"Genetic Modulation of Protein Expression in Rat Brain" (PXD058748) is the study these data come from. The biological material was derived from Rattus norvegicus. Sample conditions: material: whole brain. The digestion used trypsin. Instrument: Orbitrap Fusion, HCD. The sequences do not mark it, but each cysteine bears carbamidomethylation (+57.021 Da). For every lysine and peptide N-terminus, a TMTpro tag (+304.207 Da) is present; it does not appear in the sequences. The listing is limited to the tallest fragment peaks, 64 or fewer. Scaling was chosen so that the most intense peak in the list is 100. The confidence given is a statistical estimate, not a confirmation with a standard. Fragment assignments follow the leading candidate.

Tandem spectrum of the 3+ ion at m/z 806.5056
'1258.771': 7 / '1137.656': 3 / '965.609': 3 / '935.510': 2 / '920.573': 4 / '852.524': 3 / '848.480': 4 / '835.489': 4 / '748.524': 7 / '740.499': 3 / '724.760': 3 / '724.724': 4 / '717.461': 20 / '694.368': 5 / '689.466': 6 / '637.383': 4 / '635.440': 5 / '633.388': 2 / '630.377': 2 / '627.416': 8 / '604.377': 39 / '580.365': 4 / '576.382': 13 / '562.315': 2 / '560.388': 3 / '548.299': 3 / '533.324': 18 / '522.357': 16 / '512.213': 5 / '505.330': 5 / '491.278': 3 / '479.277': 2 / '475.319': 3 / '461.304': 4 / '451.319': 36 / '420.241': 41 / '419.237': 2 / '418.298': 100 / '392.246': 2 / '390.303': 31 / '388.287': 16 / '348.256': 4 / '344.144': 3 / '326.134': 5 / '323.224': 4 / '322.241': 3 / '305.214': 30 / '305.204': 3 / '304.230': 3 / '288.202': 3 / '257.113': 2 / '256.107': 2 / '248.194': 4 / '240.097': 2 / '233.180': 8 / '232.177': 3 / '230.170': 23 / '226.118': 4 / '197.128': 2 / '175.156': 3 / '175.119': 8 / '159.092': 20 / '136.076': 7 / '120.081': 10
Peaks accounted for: y1 +K (451.319), y2 +A (522.357), y3 +L (635.440), y4 +L (748.524), y6 +GD (920.573), y9 +PQL (1258.771), b1 +D (420.241), b2 +L (533.324), b3 +P (630.377), b5^2 +PK (580.365), b10^2 (835.489), a1 (392.246), a2 (505.330), int(PPK) (627.416), int(LPPK) (740.499), int(PPKPQ) (852.524), int(PPKPQL) (965.609), tag ion (305.214)
Peptide candidates:
  DLPPKPQLGDLLAK: 99%
Backbone bonds with an ion: 9 of 13